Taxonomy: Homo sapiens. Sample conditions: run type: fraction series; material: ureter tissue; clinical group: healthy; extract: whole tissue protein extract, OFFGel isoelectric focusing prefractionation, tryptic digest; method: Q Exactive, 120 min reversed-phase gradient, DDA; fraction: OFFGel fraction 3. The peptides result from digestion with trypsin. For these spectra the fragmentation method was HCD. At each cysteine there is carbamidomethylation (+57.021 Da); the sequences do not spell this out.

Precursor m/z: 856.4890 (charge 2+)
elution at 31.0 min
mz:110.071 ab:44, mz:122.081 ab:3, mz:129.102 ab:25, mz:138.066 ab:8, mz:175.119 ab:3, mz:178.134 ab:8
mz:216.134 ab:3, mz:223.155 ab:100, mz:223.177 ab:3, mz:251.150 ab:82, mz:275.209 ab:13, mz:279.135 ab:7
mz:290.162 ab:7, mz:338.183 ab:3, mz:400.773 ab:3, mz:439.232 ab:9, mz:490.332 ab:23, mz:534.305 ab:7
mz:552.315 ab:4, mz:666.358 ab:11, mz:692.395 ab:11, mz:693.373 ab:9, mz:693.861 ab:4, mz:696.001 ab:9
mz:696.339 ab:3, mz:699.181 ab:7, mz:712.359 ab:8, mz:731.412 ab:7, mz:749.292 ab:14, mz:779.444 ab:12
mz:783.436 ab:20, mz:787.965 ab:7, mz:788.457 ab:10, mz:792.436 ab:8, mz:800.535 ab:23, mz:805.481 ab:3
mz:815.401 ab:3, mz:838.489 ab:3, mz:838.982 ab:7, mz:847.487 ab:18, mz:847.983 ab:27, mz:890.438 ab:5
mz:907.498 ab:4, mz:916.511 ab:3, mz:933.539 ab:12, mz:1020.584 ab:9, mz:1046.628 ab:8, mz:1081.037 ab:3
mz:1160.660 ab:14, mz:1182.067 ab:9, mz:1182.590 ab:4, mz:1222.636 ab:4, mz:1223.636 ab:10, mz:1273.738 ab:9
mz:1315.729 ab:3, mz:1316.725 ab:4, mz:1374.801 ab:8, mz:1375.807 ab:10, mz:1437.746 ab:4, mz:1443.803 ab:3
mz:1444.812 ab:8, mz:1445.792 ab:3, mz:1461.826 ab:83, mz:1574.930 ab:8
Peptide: HISTLNIQLSDSKKK
Est. probability: 99%
Modifications: none; Chemical formula: C74H130N22O24; Theoretical neutral mass: 1710.9628 Da; Mass error: +0.4 ppm; Species: Homo sapiens; Order taken from the database: S10-D11, S12-K13
Assigned peaks:
mz:110.071 ab:44 immonium H, mz:122.081 ab:3 none, mz:129.102 ab:25 y1-H2O, mz:138.066 ab:8 none, mz:175.119 ab:3 none, mz:178.134 ab:8 none
mz:216.134 ab:3 SK internal, mz:223.155 ab:100 a2, mz:223.177 ab:3 none, mz:251.150 ab:82 b2, mz:275.209 ab:13 y2, mz:279.135 ab:7 none
mz:290.162 ab:7 none, mz:338.183 ab:3 b3, mz:400.773 ab:3 none, mz:439.232 ab:9 b4, mz:490.332 ab:23 y4, mz:534.305 ab:7 b5-H2O
mz:552.315 ab:4 b5, mz:666.358 ab:11 b6, mz:692.395 ab:11 y6, mz:693.373 ab:9 none, mz:693.861 ab:4 none, mz:696.001 ab:9 none
mz:696.339 ab:3 none, mz:699.181 ab:7 none, mz:712.359 ab:8 none, mz:731.412 ab:7 y13++, mz:749.292 ab:14 none, mz:779.444 ab:12 b7
mz:783.436 ab:20 b14++, mz:787.965 ab:7 y14++, mz:788.457 ab:10 y7-NH3, mz:792.436 ab:8 none, mz:800.535 ab:23 none, mz:805.481 ab:3 y7
mz:815.401 ab:3 none, mz:838.489 ab:3 none, mz:838.982 ab:7 none, mz:847.487 ab:18 precursor-H2O++, mz:847.983 ab:27 precursor-NH3++, mz:890.438 ab:5 none
mz:907.498 ab:4 b8, mz:916.511 ab:3 y8-NH3, mz:933.539 ab:12 y8, mz:1020.584 ab:9 b9, mz:1046.628 ab:8 y9, mz:1081.037 ab:3 none
mz:1160.660 ab:14 y10, mz:1182.067 ab:9 none, mz:1182.590 ab:4 none, mz:1222.636 ab:4 b11, mz:1223.636 ab:10 none, mz:1273.738 ab:9 y11
mz:1315.729 ab:3 none, mz:1316.725 ab:4 none, mz:1374.801 ab:8 y12, mz:1375.807 ab:10 y12 iso1, mz:1437.746 ab:4 none, mz:1443.803 ab:3 y13-H2O
mz:1444.812 ab:8 y13-NH3, mz:1445.792 ab:3 none, mz:1461.826 ab:83 y13, mz:1574.930 ab:8 y14